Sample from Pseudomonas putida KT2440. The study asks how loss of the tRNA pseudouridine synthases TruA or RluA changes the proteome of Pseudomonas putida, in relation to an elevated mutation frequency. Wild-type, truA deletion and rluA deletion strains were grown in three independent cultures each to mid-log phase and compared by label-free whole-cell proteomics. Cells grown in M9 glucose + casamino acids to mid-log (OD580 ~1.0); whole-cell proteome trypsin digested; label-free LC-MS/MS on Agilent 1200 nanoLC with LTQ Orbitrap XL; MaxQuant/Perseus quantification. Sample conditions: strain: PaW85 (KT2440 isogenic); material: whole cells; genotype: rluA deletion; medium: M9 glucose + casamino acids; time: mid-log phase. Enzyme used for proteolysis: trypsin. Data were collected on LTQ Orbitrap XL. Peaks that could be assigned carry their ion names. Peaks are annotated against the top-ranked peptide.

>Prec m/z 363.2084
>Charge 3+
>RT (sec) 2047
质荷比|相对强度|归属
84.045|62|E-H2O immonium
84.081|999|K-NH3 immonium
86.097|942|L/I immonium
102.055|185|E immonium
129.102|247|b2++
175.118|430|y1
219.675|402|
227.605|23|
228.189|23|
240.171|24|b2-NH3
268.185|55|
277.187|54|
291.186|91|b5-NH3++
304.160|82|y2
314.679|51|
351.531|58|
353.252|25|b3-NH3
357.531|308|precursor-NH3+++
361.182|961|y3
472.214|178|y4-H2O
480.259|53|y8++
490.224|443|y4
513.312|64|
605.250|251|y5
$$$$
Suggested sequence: KKILDEGER
Confidence in the match: 0.99
PTMs: none | Monoisotopic mass: 1086.6033 Da | Error: +0.0 ppm | Cleavages seen: 7 of 8 | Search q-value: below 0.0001 | Protein match: Large ribosomal subunit assembly factor BipA (typA, Q88CY5) | Residues: 589-597 | Species: Pseudomonas putida | Measured neutral mass: 1086.603 Da